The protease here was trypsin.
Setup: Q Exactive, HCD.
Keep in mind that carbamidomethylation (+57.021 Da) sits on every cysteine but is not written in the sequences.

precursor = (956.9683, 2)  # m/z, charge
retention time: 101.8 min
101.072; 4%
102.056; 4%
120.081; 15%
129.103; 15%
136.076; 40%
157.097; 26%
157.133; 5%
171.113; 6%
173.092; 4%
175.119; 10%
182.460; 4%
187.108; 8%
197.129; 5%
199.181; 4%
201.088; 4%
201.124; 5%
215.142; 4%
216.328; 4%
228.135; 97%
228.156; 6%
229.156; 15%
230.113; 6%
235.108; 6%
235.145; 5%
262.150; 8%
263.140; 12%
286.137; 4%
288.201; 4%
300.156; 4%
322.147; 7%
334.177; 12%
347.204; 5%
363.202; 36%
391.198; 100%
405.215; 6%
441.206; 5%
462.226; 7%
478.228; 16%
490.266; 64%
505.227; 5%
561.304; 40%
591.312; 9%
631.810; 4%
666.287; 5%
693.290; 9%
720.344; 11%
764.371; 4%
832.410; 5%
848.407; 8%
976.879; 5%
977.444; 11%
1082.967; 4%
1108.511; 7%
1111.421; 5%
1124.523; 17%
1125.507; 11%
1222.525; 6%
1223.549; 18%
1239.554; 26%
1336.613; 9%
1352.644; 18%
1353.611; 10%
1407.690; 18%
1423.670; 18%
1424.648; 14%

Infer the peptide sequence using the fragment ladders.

The precursor, m/z 956.9683 with charge state 2+, has neutral mass 1911.922 Da.

The y series goes from the C-terminus, and its starting value is water plus a proton (19.018):
y1 175.119: +156.101 = R
y2 262.150: +87.031 = S
y3 363.202: +101.052 = T
y4 478.228: +115.026 = D
y5 591.312: +113.084 = L/I
y6 720.344: +129.032 = E
y7 848.407: +128.063 = Q
y8 977.444: +129.037 = E
y9 1124.523: +147.079 = F
y10 1239.554: +115.031 = D
y11 1352.644: +113.090 = L/I
y12 1423.670: +71.026 = A
Intact peptide (MH+) less the final y ion: 489.26 = residues left unassigned

b ions read from the N-terminal end; the starting point is a proton (1.007):
b? 157.097: +156.090 = a gap, perhaps R, or G + V
b? 228.135: +71.038 = A
b? 391.198: +163.063 = Y
b? 490.266: +99.068 = V
b? 561.304: +71.038 = A

Result: <gap 156.090>AYVALDFEQELDTSR, incomplete where a mass is shown. I and L are not distinguished.

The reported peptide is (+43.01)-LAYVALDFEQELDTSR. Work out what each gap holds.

Gap 156.090 -> (+43.01)-L (156.090)
Calculated mass 1911.921 Da; observed 1911.922 Da.

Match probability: 90%
Peak labels: immonium Q 101.072 | immonium E 102.056 | immonium F 120.081 | a1 129.103 | immonium Y 136.076 | b1 157.097 | int VA 171.113 | y1 175.119 | b2 228.135 | int AY 235.108 | int YV-CO 235.145 | y2 262.150 | int YV 263.140 | int ALD 300.156 | int AYV 334.177 | y3 363.202 | b3 391.198 | int AYVA 405.215 | y4 478.228 | b4 490.266 | int LDFE 505.227 | b5 561.304 | y5 591.312 | y6 720.344 | y7 848.407 | y8 977.444 | y9 1124.523 | y10-NH3 1222.525 | y10 1239.554 | y11 1352.644 | y12 1423.670